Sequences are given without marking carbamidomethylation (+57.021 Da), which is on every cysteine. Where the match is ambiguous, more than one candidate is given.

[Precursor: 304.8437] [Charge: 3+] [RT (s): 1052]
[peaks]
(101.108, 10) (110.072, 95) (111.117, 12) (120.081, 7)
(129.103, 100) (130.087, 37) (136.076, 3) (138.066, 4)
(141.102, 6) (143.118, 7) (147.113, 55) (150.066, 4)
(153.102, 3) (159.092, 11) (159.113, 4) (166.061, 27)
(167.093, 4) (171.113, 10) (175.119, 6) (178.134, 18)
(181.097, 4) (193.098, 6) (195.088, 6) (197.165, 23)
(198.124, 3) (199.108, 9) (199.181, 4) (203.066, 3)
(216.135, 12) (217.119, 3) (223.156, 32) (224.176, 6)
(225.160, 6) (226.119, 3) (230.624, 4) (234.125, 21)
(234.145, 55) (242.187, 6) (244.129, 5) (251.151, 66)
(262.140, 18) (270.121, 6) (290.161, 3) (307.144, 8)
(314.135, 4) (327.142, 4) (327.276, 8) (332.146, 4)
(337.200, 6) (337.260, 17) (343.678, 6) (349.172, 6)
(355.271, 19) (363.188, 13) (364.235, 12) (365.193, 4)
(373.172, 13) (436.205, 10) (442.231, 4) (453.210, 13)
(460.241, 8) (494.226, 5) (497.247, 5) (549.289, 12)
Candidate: ILHLSDSK (99%)
PTMs: none; Matched intensity: 48%; Order not fixed by the main ion series: none
Fragment assignments:
147.113  y1 +K
234.145  y2 +S
349.172  y3 +D
436.205  y4 +S
549.289  y5 +L
343.678  y6 2+ +H
364.235  b3 +ILH
129.103  y1-H2O
130.087  y1-NH3
216.135  y2-H2O
217.119  y2-NH3
332.146  y3-NH3
199.181  a2
453.210  int HLSD
101.108  immonium K
110.072  immonium H

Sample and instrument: The peptides result from digestion with trypsin. The measurements were made on Q Exactive.